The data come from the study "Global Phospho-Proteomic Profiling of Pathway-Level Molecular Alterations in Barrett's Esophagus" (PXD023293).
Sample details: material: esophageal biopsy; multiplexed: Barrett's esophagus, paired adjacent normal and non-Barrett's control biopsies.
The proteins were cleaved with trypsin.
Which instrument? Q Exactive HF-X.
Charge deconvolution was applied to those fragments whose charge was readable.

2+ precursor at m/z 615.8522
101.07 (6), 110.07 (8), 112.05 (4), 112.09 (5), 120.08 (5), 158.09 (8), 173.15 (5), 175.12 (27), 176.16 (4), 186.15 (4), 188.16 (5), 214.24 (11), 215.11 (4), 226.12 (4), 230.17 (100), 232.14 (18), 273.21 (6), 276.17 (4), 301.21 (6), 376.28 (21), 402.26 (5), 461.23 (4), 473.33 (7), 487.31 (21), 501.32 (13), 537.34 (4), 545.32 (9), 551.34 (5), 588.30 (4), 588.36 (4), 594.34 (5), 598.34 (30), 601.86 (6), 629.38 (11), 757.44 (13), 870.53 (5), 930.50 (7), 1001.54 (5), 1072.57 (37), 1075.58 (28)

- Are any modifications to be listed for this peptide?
  Yes, the following: a TMT 6/10/11-plex tag on the N-terminus.

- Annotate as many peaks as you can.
    101.07 imm Q
  112.09 imm R-NH3
  158.09 y1-NH3
  175.12 y1
  215.11 y2-NH3
  230.17 cleaved tag
  232.14 y2
  273.21 a1
  301.21 b1
  402.26 b2
  473.33 a3
  501.32 b3
  629.38 b4
  757.44 b5
  870.53 b6
  930.50 y8

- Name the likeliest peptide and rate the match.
  [TMT6plex]-ATVQQLEGR
Confidence: confident, 99%

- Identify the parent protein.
  Fatty acid-binding protein 5 (FABP5, Q01469), residues 2 to 10.